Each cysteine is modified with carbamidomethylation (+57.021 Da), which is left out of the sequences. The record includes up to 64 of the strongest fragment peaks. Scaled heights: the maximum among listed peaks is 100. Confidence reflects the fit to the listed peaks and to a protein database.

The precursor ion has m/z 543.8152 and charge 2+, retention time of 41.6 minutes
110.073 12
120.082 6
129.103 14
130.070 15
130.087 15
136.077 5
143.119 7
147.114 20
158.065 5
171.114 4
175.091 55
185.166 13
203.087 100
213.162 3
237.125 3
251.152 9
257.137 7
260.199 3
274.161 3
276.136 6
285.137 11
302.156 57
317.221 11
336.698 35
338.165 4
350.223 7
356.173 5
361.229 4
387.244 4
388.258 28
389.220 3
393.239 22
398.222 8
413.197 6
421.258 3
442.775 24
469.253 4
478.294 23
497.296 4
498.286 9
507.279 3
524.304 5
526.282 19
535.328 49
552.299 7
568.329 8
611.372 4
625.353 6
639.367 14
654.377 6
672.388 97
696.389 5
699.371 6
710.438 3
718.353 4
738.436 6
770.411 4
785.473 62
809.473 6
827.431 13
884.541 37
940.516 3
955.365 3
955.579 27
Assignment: MAVIHFAGLK (prob. 0.99)
PTMs: none | Formula: C51H83N13O11S | Monoisotopic mass: 1085.6056 Da | Share of listed intensity explained: 85% | Neutral mass: 1085.616 Da
What each peak is: 203.087 b2; 672.388 y6; 785.473 y7; 302.156 b3; 175.091 a2; 535.328 y5; 884.541 y8; 336.698 y6++; 388.258 y4; 955.579 y9; 442.775 y8++; 478.294 y9++; 393.239 y7++; 147.114 y1; 130.087 y1-NH3; 129.103 y1-H2O; 185.166 int. VI-CO; 827.431 b8; 110.073 H immonium; 285.137 int. HF; 317.221 y3; 251.152 int. IH; 398.222 int. IHF; 350.223 int. VIH; 552.299 b5; 143.119 int. AV-CO; 699.371 b6; 276.136 int. FAG; 120.082 F immonium; 413.197 int. HFAG; 356.173 int. HFA; 524.304 a5; 171.114 int. AV; 770.411 b7; 421.258 int. AVIH; 213.162 int. VI; 260.199 y2; 940.516 b9; 389.220 int. FAGL; 274.161 a3

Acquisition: The sample analysed here came from Homo sapiens. These are HCD spectra.